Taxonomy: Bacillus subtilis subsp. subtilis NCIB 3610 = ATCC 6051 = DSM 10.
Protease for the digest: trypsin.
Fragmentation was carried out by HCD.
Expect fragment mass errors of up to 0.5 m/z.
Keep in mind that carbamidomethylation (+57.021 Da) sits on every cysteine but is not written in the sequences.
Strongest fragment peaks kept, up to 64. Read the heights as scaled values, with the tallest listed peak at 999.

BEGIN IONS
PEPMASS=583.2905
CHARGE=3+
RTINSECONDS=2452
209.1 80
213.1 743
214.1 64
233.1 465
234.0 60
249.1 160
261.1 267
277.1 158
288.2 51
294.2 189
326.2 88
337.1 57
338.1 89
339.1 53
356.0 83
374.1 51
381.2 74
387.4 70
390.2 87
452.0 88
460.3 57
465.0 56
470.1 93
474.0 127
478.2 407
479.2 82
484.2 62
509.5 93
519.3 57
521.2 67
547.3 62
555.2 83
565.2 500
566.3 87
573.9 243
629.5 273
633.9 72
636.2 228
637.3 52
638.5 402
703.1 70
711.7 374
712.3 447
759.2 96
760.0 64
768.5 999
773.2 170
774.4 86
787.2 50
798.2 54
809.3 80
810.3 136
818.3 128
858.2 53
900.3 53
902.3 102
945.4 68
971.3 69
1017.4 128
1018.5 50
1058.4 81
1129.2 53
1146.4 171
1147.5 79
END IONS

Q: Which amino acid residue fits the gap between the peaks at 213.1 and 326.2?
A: Delta = 113.1; match: leucine or isoleucine (L/I) (residue mass 113.1).

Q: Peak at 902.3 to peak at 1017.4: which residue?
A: Gap of 115.1 observed, consistent with residue mass 115.0 for aspartate (D).

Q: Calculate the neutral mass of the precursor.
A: First m/z − 1.00728, then × 3: 1746.850 Da.

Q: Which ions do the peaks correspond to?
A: 294.2 -> y2 +FK, 381.2 -> y3 +S, 478.2 -> y4 +P, 565.2 -> y5 +S, 773.2 -> y7 +HA, 387.4 -> y7²⁺, 902.3 -> y8 +E, 452.0 -> y8²⁺, 1017.4 -> y9 +D, 509.5 -> y9²⁺, 1146.4 -> y10 +E, 573.9 -> y10²⁺, 638.5 -> y11²⁺ +E, 711.7 -> y12²⁺ +F, 768.5 -> y13²⁺ +L, 818.3 -> y14²⁺ +V, 213.1 -> b2 +LV, 326.2 -> b3 +L, 277.1 -> y2-NH3, 547.3 -> y5-H2O, 629.5 -> y11-H2O²⁺, 636.2 -> y6 or b11²⁺, 479.2 -> y4 13C, 566.3 -> y5 13C, 774.4 -> y7 13C, 1018.5 -> y9 13C, 1147.5 -> y10 13C

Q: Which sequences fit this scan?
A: LVLFEEDEHASPSFK
Conf.: confident
Runners-up: none

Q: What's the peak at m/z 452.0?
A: The peak at m/z 452.0 belongs to y8²⁺, i.e. the last 8 residues (EHASPSFK), charge 2+.

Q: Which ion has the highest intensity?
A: mz=768.5; ion=y13²⁺; description=the last 13 residues (LFEEDEHASPSFK), charge 2+